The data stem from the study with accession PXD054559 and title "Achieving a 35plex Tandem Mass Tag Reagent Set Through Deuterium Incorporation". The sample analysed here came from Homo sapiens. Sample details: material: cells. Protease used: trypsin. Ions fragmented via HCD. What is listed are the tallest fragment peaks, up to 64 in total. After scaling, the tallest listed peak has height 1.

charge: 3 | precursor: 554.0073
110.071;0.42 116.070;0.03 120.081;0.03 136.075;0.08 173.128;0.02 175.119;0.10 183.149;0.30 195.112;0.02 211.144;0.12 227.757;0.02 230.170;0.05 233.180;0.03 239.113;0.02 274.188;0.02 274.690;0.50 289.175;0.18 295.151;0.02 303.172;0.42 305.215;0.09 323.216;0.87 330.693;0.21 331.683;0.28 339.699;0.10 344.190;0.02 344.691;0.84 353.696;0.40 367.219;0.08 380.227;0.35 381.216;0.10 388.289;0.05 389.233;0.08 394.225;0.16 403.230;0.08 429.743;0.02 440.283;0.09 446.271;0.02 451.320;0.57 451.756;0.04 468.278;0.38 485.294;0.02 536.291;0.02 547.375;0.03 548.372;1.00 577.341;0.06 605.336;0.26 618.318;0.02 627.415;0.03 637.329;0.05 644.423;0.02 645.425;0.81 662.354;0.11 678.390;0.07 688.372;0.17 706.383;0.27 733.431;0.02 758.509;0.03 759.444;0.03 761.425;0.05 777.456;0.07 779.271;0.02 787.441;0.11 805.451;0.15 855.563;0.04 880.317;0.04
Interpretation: (+304.21)-YHTVPLPPK(+304.21)
How sure: 99%
Molecular formula: C67[13C]14H128N14[15N]4O18
Intensity explained: 79%
Cleavages seen: 8 of 8
Organism: Homo sapiens
Order not fixed by the main ion series: none
Identified fragments:
110.071;0.42 [imm H] 116.070;0.03 [n/a] 120.081;0.03 [n/a] 136.075;0.08 [imm Y] 173.128;0.02 [n/a] 175.119;0.10 [n/a] 183.149;0.30 [internal PL-CO] 195.112;0.02 [internal PP] 211.144;0.12 [internal PL] 227.757;0.02 [n/a] 230.170;0.05 [n/a] 233.180;0.03 [n/a] 239.113;0.02 [internal HT] 274.188;0.02 [n/a] 274.690;0.50 [y(2)++] 289.175;0.18 [n/a] 295.151;0.02 [n/a] 303.172;0.42 [b(2)++] 305.215;0.09 [whole tag] 323.216;0.87 [y(3)++] 330.693;0.21 [n/a] 331.683;0.28 [n/a] 339.699;0.10 [n/a] 344.190;0.02 [n/a] 344.691;0.84 [b(3)-H2O++] 353.696;0.40 [b(3)++] 367.219;0.08 [n/a] 380.227;0.35 [n/a] 381.216;0.10 [n/a] 388.289;0.05 [n/a] 389.233;0.08 [n/a] 394.225;0.16 [b(4)-H2O++] 403.230;0.08 [b(4)++] 429.743;0.02 [n/a] 440.283;0.09 [a(1)] 446.271;0.02 [n/a] 451.320;0.57 [y(1)] 451.756;0.04 [b(5)++] 468.278;0.38 [b(1)] 485.294;0.02 [n/a] 536.291;0.02 [n/a] 547.375;0.03 [n/a] 548.372;1.00 [y(2)] 577.341;0.06 [a(2)] 605.336;0.26 [b(2)] 618.318;0.02 [n/a] 627.415;0.03 [y(3)-H2O] 637.329;0.05 [n/a] 644.423;0.02 [n/a] 645.425;0.81 [y(3)] 662.354;0.11 [n/a] 678.390;0.07 [a(3)] 688.372;0.17 [b(3)-H2O] 706.383;0.27 [b(3)] 733.431;0.02 [n/a] 758.509;0.03 [y(4)] 759.444;0.03 [n/a] 761.425;0.05 [n/a] 777.456;0.07 [a(4)] 779.271;0.02 [n/a] 787.441;0.11 [b(4)-H2O] 805.451;0.15 [b(4)] 855.563;0.04 [y(5)] 880.317;0.04 [n/a]